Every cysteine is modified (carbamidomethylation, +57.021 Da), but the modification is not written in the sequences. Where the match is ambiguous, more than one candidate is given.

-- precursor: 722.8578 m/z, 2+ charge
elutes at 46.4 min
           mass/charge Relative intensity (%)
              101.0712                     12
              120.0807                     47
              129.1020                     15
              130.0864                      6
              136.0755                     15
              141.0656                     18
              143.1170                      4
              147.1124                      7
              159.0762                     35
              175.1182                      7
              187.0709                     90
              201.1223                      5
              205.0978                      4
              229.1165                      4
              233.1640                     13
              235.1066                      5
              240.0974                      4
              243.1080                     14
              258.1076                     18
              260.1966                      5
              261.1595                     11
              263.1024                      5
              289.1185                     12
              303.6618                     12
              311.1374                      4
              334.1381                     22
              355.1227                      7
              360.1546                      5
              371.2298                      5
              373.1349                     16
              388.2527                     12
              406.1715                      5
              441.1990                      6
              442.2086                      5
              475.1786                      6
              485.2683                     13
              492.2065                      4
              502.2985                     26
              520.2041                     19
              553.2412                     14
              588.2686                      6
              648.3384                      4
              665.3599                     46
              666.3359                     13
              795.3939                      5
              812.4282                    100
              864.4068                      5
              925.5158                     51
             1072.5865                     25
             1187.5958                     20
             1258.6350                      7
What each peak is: none
Putative peptide: unknown

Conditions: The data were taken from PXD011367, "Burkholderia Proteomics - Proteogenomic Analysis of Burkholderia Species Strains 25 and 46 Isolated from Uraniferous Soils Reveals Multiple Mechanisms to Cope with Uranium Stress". The specimen is from Burkholderia sp. H5.7(2011). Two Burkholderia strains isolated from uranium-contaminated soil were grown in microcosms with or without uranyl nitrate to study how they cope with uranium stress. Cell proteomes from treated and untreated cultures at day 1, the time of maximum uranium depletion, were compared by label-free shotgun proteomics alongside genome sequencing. The sample: strain: SRS-46; genome: SAMN08567954; material: cells; treatment: uranyl nitrate; dose: 1000 µM uranium; time: 1 day; medium: 4 M medium with 0.04% yeast extract. Digestion enzyme: trypsin. MS/MS acquired on Q Exactive.